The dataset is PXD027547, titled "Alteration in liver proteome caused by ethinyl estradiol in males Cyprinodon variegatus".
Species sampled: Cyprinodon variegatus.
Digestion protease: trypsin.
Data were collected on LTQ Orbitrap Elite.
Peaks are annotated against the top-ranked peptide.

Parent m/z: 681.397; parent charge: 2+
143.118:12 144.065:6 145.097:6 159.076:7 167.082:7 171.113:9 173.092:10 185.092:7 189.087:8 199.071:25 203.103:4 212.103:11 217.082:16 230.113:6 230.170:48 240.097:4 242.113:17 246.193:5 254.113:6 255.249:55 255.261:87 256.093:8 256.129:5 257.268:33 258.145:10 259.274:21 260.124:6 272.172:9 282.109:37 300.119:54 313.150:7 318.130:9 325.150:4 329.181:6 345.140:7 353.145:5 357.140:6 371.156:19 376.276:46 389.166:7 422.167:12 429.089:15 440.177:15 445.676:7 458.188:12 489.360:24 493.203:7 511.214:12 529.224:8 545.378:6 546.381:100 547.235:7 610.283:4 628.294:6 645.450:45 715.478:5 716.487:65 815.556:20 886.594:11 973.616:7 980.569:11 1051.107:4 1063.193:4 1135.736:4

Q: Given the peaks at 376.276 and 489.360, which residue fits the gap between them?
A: Difference 113.084, in line with leucine or isoleucine (L/I) (residue mass 113.084).

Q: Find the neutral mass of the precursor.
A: M = (m/z − 1.00728) × 2 = 1360.779 Da.

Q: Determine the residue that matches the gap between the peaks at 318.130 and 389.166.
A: Peak-to-peak difference 71.036; matches alanine (A), residue mass 71.037.

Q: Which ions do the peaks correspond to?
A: {"y3": 546.38, "y5": 716.49, "b3-H2O": 300.12, "cleaved tag": 230.17, "y1": 376.28, "y4": 645.45, "b2-H2O": 199.07, "y2": 489.36, "y6": 815.56, "b4-H2O": 371.16, "internal TAS-H2O": 242.11, "b2": 217.08, "b5-H2O": 458.19, "internal AV-CO": 143.12, "internal ASA-H2O": 212.10, "y7": 886.59, "internal TA": 173.09, "internal SAV": 258.15, "internal AV": 171.11, "b3": 318.13, "a2": 189.09, "b6-H2O": 529.22, "internal TT-H2O": 185.09, "b4": 389.17, "y8": 973.62, "b6": 547.24, "internal AS": 159.08, "internal TA-CO": 145.10, "b7-H2O": 628.29, "internal ASA": 230.11, "internal ASAV": 329.18, "internal TAS": 260.12, "internal TT": 203.10}

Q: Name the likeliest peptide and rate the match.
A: {"DTTASAVAVGLK(+229.16)": "99%"}

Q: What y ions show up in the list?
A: y1, y2, y3, y4, y5, y6, y7 and y8.

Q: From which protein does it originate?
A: enoyl-CoA hydratase (A0A3Q2EJ81), residues 506 to 517.

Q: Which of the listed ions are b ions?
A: b2, b3, b4 and b6.

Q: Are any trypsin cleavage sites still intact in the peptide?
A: Missed sites: 0.